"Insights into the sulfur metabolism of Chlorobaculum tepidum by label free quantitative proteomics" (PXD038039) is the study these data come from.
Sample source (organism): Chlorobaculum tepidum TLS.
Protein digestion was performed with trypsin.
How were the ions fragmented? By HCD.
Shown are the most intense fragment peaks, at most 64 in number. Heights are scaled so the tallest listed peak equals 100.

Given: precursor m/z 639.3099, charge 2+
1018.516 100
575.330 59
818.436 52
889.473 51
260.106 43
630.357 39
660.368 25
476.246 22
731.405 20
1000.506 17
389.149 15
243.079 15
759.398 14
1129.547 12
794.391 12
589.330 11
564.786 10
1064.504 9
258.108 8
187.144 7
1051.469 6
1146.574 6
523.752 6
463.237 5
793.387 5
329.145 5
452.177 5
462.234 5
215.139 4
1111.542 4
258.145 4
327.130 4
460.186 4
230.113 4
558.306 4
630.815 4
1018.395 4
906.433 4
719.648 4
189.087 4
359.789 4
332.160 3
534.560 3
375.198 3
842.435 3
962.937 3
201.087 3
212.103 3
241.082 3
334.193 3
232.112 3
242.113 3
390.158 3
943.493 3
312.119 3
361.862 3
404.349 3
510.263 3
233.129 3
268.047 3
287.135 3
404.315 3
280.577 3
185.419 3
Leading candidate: MQEASAAITAER
How sure: 99%
Next best: none
Mods: none
Elemental formula: C51H88N16O20S
Monoisotopic mass: 1276.6082 Da
Mass error: -2.3 ppm
Intensity explained: 62%
Bonds covered: 9 of 11
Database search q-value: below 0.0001
Protein: Isopentenyl-diphosphate delta-isomerase (fni, Q8KFR5)
Protein positions: 1-12
Observed mass: 1276.605 Da
Interpreted peaks: y10 (1018.516), y8 (818.436), y9 (889.473), b2 (260.106), y6 (660.368), y4 (476.246), y7 (731.405), y10-H2O (1000.506), b3 (389.149), b2-NH3 (243.079), y11-NH3 (1129.547), y5 (589.330), y11-H2O(2+) (564.786), internal-QE (258.108), y11 (1146.574), internal-QEA (329.145), b4 (460.186), internal-ASA (230.113), y3 (375.198), internal-EA (201.087), internal-ASA-H2O (212.103), a2 (232.112), y2-NH3 (287.135)
Probable co-eluting peptide: LTGTM(ox)EPASLSR [z=2] - b2 (215.139), y6 (630.357), y7 (759.398), y8 (906.433), y10 (1064.504)